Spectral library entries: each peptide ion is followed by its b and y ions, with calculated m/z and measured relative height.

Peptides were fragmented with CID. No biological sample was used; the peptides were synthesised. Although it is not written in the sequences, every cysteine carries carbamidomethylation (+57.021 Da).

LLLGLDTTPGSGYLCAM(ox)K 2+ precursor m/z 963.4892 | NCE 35
294.1482	1	y(2)
340.2595	6	b(3)
365.1853	15	y(3)
397.2809	22	b(4)
510.3650	21	b(5)
525.2159	60	y(4)
550.2492	7	y(10) 2+
625.3920	49	b(6)
638.3000	33	y(5)
651.2969	10	y(12) 2+
726.4396	51	b(7)
765.3524	26	y(14) 2+
793.8631	32	y(15) 2+
801.3633	19	y(6)
827.4873	178	b(8)
850.4052	160	y(16) 2+
858.3848	69	y(7)
906.9471	5	y(17) 2+
924.5400	7	b(9)
945.4169	180	y(8)
981.5615	6	b(10)
1002.4383	20	y(9)
1068.5935	25	b(11)
1099.4911	999	y(10)
1125.6150	8	b(12)
1200.5387	139	y(11)
1288.6783	21	b(13)
1301.5864	122	y(12)
1401.7625	42	b(14)
1416.6134	153	y(13)
1529.6974	23	y(14)
1561.7931	18	b(15)
1586.7189	23	y(15)
1632.8302	11	b(16)
1699.8030	7	y(16)
1779.8656	16	b(17)

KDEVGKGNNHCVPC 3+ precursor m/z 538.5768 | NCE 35
179.0485	50	y(1)
187.0895	1	b(3) 2+
244.1292	4	b(2)
276.1013	306	y(2)
373.1718	3	b(3)
375.1697	7	y(3)
450.6762	2	y(7) 2+
472.2402	9	b(4)
479.1869	22	y(8) 2+
529.2617	15	b(5)
571.7451	4	y(10) 2+
620.2804	41	b(11) 2+
621.2794	10	y(11) 2+
657.3566	6	b(6)
669.8146	999	b(12) 2+
672.2592	6	y(5)
685.8006	14	y(12) 2+
714.3781	1	b(7)
718.3410	72	b(13) 2+
743.3141	116	y(13) 2+
786.3022	1	y(6)
828.4210	1	b(8)
900.3451	1	y(7)
942.4639	1	b(9)
957.3666	2	y(8)
1079.5228	1	b(10)

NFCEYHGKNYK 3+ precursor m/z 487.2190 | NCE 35
147.1128	1	y(1)
262.1186	114	b(2)
305.1714	8	y(5) 2+
310.1761	3	y(2)
373.7008	18	y(6) 2+
422.1493	36	b(3)
424.2191	7	y(3)
426.1607	8	b(6) 2+
454.6714	2	b(7) 2+
455.2325	62	y(7) 2+
519.7538	109	y(8) 2+
551.1918	12	b(4)
552.3140	5	y(4)
575.7404	3	b(9) 2+
599.7691	999	y(9) 2+
609.3355	15	y(5)
657.2720	22	b(10) 2+
673.3033	196	y(10) 2+
714.2552	4	b(5)
746.3944	3	y(6)
851.3141	1	b(6)
908.3356	1	b(7)
909.4577	3	y(7)
1036.4305	1	b(8)

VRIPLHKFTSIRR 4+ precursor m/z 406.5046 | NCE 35
166.1137	1	y(2) 2+
175.1190	64	y(1)
177.7836	1	y(4) 3+
185.1341	5	b(3) 2+
211.4661	7	y(5) 3+
222.6557	6	y(3) 2+
233.6604	30	b(4) 2+
239.4904	23	b(6) 3+
256.1768	23	b(2)
266.1717	22	y(4) 2+
290.2025	4	b(5) 2+
303.1873	13	y(7) 3+
316.6956	32	y(5) 2+
331.2115	10	b(8) 3+
331.2201	10	y(2)
348.8736	470	y(8) 3+
358.7319	120	b(6) 2+
364.8941	6	b(9) 3+
369.2609	110	b(3)
386.5682	38	y(9) 3+
390.2298	337	y(6) 2+
393.9048	20	b(10) 3+
418.9192	34	y(10) 3+
422.7794	94	b(7) 2+
444.3041	17	y(3)
454.2773	999	y(7) 2+
456.6139	31	y(11) 3+
466.3136	10	b(4)
483.6331	33	b(12) 3+
496.3136	32	b(8) 2+
508.6476	19	y(12) 3+
522.8067	325	y(8) 2+
531.3362	18	y(4)
546.8375	4	b(9) 2+
579.3488	355	y(9) 2+
579.3977	355	b(5)
590.3535	7	b(10) 2+
627.8751	18	y(10) 2+
632.3839	14	y(5)
646.8955	4	b(11) 2+
684.4172	4	y(11) 2+
716.4566	59	b(6)
724.9460	1	b(12) 2+
762.4677	12	y(12) 2+
779.4523	9	y(6)
844.5516	1	b(7)
907.5472	1	y(7)

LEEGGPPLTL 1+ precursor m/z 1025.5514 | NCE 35
372.1765	2	b(3)
429.1980	1	b(4)
443.2864	31	y(4)
486.2195	3	b(5)
540.3392	999	y(5)
583.2722	23	b(6)
597.3607	112	y(6)
654.3821	134	y(7)
680.3250	55	b(7)
783.4247	222	y(8)
793.4091	628	b(8)
894.4567	655	b(9)
912.4673	46	y(9)